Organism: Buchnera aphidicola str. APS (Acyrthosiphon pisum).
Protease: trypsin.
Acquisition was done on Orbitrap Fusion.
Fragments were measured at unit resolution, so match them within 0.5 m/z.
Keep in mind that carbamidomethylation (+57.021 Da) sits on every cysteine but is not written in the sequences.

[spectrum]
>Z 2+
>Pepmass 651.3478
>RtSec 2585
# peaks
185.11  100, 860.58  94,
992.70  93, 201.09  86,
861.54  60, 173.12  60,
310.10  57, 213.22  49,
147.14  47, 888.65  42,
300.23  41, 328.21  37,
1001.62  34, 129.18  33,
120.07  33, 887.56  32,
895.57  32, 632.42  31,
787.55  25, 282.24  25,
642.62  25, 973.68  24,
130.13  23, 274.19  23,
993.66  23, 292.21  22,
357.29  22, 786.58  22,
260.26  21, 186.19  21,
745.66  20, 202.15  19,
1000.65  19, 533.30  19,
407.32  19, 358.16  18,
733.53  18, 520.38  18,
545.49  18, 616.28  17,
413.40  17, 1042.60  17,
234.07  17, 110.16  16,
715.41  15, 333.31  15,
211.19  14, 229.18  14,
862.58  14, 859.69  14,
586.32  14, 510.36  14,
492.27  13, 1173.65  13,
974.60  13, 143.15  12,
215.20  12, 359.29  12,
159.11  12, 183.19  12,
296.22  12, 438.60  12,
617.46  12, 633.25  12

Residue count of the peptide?
Number of residues: 11.

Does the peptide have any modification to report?
Nope.

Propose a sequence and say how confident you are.
DGHPLFIDFIK (almost certain, 99%)

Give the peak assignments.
{"147.14": "y1", "260.26": "y2", "407.32": "y3", "895.57": "y7", "992.70": "y8", "173.12": "b2", "310.10": "b3", "520.38": "b5", "1042.60": "b9", "129.18": "y1-H2O", "292.21": "b3-H2O", "282.24": "a3", "492.27": "a5", "642.62": "precursor-H2O 2+", "110.16": "immonium H", "120.07": "immonium F", "993.66": "y8 13C"}

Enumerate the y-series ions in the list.
y1, y2, y3, y7 and y8.